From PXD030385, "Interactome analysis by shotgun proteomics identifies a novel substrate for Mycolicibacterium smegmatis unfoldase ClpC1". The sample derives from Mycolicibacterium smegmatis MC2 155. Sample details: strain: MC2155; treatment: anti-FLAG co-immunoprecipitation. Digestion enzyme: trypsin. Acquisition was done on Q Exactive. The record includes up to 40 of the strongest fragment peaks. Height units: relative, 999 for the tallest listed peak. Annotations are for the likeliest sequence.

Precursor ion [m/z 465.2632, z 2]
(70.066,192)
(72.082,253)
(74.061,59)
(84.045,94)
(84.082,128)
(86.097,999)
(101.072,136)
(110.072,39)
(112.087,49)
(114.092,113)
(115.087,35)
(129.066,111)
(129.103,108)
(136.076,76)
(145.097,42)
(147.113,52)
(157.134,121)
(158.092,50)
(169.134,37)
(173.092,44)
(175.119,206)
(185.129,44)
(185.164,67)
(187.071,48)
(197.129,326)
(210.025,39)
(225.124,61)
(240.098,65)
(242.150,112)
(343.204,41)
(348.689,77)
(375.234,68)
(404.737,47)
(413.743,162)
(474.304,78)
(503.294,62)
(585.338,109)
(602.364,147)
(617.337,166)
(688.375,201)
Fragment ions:
* 175.119 = y1
* 503.294 = y4
* 617.337 = y5
* 688.375 = y6
* 129.066 = b2
* 242.150 = b3
* 158.092 = y1-NH3
* 101.072 = a2
* 157.134 = internal-AL-CO
* 185.129 = internal-AL
* 84.045 = Q-NH3 immonium
* 86.097 = L/I immonium
* 112.087 = R-NH3 immonium
Interpretation: GALANSQLR, 99%
Mods: none
Explained intensity: 48%
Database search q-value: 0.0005
Observed mass: 928.512 Da